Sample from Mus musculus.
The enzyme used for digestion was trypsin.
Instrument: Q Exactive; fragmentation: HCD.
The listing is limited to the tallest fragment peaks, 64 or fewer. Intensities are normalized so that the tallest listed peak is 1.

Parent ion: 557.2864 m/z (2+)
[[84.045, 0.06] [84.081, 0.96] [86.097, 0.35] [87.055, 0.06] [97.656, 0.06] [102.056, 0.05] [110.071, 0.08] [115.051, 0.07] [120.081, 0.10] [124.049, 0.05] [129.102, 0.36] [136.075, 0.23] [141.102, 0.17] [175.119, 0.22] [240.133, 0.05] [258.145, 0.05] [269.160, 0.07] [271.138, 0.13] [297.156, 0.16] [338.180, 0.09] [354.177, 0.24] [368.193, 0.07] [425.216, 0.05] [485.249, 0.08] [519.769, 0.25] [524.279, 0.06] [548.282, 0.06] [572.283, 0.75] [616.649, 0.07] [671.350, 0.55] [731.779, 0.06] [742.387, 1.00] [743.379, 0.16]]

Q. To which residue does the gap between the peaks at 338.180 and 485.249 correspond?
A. Gap of 147.069 observed, consistent with residue mass 147.068 for phenylalanine (F).

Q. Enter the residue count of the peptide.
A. 8 residues long.

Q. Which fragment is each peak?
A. 84.045 = E-H2O immonium | 102.056 = a1 | 120.081 = F immonium | 136.075 = Y immonium | 175.119 = y1 | 240.133 = int(AVS-H2O) | 258.145 = int(AVS) | 338.180 = y2 | 354.177 = b2-H2O | 425.216 = b3-H2O | 485.249 = y3 | 524.279 = b4-H2O | 548.282 = precursor-H2O++ | 572.283 = y4 | 671.350 = y5 | 742.387 = y6

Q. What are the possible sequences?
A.
- EK(gg)AVSFYR (almost certain, 99%)

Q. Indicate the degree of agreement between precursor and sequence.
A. Theory gives m/z 557.2880; the error is then -2.9 ppm.